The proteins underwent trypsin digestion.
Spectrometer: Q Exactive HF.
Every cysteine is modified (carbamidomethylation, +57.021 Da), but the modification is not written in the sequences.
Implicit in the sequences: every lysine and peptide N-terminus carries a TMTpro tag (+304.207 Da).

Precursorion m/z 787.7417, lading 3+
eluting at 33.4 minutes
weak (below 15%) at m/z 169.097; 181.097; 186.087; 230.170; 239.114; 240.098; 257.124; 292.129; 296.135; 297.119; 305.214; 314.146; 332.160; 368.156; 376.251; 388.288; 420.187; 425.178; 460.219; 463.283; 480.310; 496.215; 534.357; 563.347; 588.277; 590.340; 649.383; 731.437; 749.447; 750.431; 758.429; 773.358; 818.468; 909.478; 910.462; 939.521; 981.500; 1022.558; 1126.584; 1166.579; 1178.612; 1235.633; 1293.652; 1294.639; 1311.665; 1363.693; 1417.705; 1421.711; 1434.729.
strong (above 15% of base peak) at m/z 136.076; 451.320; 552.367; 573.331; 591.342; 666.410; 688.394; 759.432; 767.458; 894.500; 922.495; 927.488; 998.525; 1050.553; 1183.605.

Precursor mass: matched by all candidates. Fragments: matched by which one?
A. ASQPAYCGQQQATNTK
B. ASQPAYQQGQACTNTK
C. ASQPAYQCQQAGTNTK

B, sequence ASQPAYQQGQACTNTK. b and y ions matched in the spectrum: 10 for A, 20 for B and 12 for C.

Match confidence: confident, 99%
Peak identities: 136.08 [immonium Y], 169.10 [int. PA], 186.09 [int. QG], 257.12 [int. QQ], 292.13 [int. YQ], 305.21 [tag ion], 314.15 [int. QQG], 332.16 [int. PAY], 376.25 [b1], 420.19 [int. YQQ], 451.32 [y1], 460.22 [int. QPAY], 463.28 [b2], 534.36 [y2-H2O], 552.37 [y2], 563.35 [a3], 573.33 [b3-H2O], 588.28 [int. PAYQQ], 591.34 [b3], 649.38 [y3-NH3], 666.41 [y3], 688.39 [b4], 731.44 [a5], 749.45 [y4-H2O], 750.43 [y4-NH3], 759.43 [b5], 767.46 [y4], 894.50 [a6], 909.48 [y5-H2O], 910.46 [y5-NH3], 922.50 [b6], 927.49 [y5], 981.50 [y6-NH3], 998.53 [y6], 1022.56 [a7], 1050.55 [b7], 1126.58 [y7], 1166.58 [y8-NH3], 1178.61 [b8], 1183.61 [y8], 1235.63 [b9], 1293.65 [y9-H2O], 1294.64 [y9-NH3], 1311.67 [y9], 1363.69 [b10], 1417.71 [b11-NH3], 1421.71 [y10-H2O], 1434.73 [b11]